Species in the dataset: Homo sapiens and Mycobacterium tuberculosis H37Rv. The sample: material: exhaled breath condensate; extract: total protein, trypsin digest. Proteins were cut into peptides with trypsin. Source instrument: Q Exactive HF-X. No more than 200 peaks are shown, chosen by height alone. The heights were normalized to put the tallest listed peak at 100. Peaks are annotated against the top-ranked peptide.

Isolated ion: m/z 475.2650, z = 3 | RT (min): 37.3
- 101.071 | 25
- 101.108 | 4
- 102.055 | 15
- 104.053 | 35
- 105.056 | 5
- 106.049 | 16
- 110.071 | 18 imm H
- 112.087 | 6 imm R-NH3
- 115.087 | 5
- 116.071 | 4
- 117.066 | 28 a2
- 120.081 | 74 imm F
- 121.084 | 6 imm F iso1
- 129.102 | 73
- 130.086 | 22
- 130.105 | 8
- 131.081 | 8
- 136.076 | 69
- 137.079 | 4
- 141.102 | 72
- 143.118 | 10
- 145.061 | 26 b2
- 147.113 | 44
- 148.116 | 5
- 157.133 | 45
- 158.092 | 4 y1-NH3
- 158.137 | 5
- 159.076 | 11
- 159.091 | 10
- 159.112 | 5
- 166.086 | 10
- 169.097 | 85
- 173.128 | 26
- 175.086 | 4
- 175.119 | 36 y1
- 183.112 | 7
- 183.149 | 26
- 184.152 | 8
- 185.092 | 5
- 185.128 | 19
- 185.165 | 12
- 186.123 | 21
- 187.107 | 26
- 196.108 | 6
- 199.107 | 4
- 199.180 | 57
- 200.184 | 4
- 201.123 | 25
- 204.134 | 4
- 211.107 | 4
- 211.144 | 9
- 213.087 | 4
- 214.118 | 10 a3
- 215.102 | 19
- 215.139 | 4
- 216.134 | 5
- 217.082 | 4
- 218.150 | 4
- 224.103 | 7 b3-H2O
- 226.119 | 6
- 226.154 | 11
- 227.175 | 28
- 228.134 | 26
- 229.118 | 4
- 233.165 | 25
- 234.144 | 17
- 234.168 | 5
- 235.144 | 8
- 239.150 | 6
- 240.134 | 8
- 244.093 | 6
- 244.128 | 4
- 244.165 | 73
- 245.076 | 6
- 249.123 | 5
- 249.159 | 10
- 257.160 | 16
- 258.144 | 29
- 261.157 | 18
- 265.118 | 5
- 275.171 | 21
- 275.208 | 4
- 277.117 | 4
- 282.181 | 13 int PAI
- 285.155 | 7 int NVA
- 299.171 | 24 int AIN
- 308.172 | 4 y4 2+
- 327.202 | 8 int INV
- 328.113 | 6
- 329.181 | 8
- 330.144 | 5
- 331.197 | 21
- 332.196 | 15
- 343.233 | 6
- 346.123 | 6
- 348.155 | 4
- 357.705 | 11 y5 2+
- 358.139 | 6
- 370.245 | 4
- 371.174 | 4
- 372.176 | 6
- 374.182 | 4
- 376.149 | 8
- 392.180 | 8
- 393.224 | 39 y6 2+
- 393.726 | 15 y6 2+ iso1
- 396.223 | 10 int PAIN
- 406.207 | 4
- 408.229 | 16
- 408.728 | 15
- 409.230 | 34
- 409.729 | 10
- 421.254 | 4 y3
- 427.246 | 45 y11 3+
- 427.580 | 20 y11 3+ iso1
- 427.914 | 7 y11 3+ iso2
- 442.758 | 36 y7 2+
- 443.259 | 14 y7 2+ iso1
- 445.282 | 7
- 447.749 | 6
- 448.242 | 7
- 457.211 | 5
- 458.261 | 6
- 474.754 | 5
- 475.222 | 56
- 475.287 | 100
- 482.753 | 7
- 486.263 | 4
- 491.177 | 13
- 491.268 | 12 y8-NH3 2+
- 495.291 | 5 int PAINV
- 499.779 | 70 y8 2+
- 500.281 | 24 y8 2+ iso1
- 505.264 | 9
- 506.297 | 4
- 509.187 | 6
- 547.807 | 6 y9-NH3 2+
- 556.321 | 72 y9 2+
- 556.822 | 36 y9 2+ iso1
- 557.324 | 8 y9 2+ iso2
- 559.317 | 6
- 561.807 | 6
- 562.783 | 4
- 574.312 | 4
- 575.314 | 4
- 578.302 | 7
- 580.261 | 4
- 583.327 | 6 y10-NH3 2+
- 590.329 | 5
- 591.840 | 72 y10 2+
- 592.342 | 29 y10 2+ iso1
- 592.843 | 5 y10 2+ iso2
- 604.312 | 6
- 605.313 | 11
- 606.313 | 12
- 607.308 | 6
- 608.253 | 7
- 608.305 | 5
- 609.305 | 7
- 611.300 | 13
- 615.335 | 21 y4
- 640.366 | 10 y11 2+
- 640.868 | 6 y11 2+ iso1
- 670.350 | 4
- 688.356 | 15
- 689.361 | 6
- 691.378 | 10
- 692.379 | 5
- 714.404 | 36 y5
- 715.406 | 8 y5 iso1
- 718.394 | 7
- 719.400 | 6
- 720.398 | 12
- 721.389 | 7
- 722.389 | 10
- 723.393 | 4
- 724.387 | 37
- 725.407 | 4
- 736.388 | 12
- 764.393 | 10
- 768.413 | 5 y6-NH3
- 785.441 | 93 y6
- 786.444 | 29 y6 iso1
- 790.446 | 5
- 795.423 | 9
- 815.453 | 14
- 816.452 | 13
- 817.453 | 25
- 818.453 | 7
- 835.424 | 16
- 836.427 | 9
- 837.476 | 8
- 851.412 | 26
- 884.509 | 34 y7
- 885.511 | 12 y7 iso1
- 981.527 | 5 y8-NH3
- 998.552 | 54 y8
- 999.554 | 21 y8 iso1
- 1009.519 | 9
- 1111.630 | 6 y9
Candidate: GSPAINVAVH(cam)VFR (medium, 70%)